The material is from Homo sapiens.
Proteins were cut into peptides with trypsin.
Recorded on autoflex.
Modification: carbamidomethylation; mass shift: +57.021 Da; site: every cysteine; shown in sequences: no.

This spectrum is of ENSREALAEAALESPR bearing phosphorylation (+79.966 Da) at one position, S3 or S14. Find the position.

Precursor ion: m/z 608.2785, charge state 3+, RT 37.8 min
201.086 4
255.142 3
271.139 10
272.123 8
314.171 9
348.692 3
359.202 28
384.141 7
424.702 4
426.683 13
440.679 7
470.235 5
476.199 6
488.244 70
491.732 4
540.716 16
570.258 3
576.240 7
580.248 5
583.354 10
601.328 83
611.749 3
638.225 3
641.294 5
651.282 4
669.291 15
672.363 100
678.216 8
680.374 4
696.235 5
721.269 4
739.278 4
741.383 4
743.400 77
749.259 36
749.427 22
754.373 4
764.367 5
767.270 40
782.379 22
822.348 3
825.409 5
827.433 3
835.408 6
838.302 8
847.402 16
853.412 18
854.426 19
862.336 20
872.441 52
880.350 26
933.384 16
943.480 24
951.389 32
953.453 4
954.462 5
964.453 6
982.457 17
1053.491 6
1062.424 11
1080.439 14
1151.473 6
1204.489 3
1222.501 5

Putting the modification on S3 matches y5+ at 601.328, y6+ at 672.363 and y7+ at 743.400; putting it on S14 does not. It sits on S3: ENS(+79.97)REALAEAALESPR.

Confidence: almost certain
Ion assignments: y3+ +SPR 359.202; y4+ +E 488.244; y5+ +L 601.328; y6+ +A 672.363; y7+ +A 743.400; y8+ +E 872.441; y9+ +A 943.480; y15++ 847.402; b5+ 696.235; b6+ +A 767.270; b6++ 384.141; b7+ +L 880.350; b7++ 440.679; b8+ +A 951.389; b8++ 476.199; b9+ +E 1080.439; b9++ 540.716; b10+ +A 1151.473; b10++ 576.240; b11+ +A 1222.501; b11++ 611.749; y2-NH3+ 255.142; y4-H2O+ 470.235; y8-H2O+ 854.426; y14-H3PO4++ 741.383; b5-H2O+ 678.216; b6-H3PO4+ 669.291; b6-H2O+ 749.259; b7-H3PO4+ 782.379; b7-H2O+ 862.336; b8-H3PO4+ 853.412; b8-H2O+ 933.384; b9-H3PO4+ 982.457; b9-H2O+ 1062.424; b9-H3PO4++ 491.732; b10-H3PO4+ 1053.491; b11-H2O+ 1204.489; a6+ 739.278; internal-EA 201.086; internal-AEA 272.123; internal-EAL 314.171